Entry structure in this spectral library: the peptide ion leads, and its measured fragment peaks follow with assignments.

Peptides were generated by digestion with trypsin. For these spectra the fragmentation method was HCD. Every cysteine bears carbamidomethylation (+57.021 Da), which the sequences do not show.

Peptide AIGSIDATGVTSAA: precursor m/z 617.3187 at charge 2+
[120.080,151]
[126.940,73]
[129.102,184]
[131.081,199]
[136.075,73]
[145.097,54]
[147.113,129]
[157.133,1000] a2
[159.077,347]
[159.113,868]
[161.092,550] y2
[171.076,227]
[173.092,58]
[185.128,576] b2
[187.107,424]
[189.087,81]
[201.086,58]
[201.123,259]
[229.118,58]
[234.144,56]
[240.133,160] IGS-H2O internal
[242.112,170] TSA-H2O internal
[242.150,67] b3
[248.124,82] y3
[258.143,57] IGS internal
[260.124,61] TSA internal
[311.170,180] b4-H2O
[316.149,180] SID internal
[329.180,240] b4
[349.171,62] y4
[387.186,189] SIDA internal
[398.204,76]
[444.209,71]
[462.252,138]
[519.263,69]
[527.250,109]
[545.255,58]
[557.292,57] b6
[628.324,55] b7
[632.362,273]
[683.338,131]
[701.346,70]
[711.367,122] b8-H2O
[729.377,71] b8
[733.409,413]
[750.371,64]
[754.368,52]
[766.382,58]
[768.386,402] b9-H2O
[775.416,68]
[784.375,65]
[786.397,322] b9
[787.385,62]
[802.398,57]
[813.523,64]
[846.479,144]
[867.455,168] b10-H2O
[885.466,137] b10
[917.525,181]
[968.489,58]
[1028.553,65]
[1037.532,84]
[1046.582,244]
[1047.568,64]
ID confidence: high, 99%

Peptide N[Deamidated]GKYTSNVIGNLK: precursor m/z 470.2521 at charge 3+
[120.081,133]
[129.102,271] y1-H2O
[130.086,75] y1-NH3
[136.076,232] Y immonium
[147.112,174] y1
[155.081,28]
[157.097,56]
[169.097,51]
[172.071,130] GN internal
[185.165,62]
[186.124,74] GK internal
[187.108,59]
[197.520,57]
[199.180,32]
[221.129,25]
[242.150,26]
[242.188,25] y2-H2O
[256.129,24]
[257.161,24]
[260.196,177] y2
[269.137,29]
[272.675,51] y5²⁺
[283.138,64]
[285.155,256] IGN internal
[286.140,77]
[301.149,70] b3
[303.378,60]
[308.639,54]
[363.684,62]
[366.154,29]
[370.244,80]
[374.238,32] y3
[374.668,52] b7-H2O²⁺
[375.163,33]
[383.671,33] b7²⁺
[396.223,56]
[398.238,73] IGNL internal
[401.691,69]
[410.693,215]
[414.234,25] y4-NH3
[431.260,1000] y4
[460.257,27]
[464.214,73] b4
[467.238,73]
[487.267,34]
[490.276,55]
[523.285,29]
[544.344,991] y5
[547.251,31] b5-H2O
[565.258,103] b5
[616.272,31]
[634.282,80] b6-H2O
[643.415,179] y6
[652.293,83] b6
[704.413,27]
[706.378,29]
[731.296,81]
[748.324,61] b7-H2O
[749.309,109] b7-NH3
[757.452,24] y7
[766.333,294] b7
[822.437,24]
[848.379,75] b8-NH3
[865.404,65] b8
ID confidence: fairly high, 95%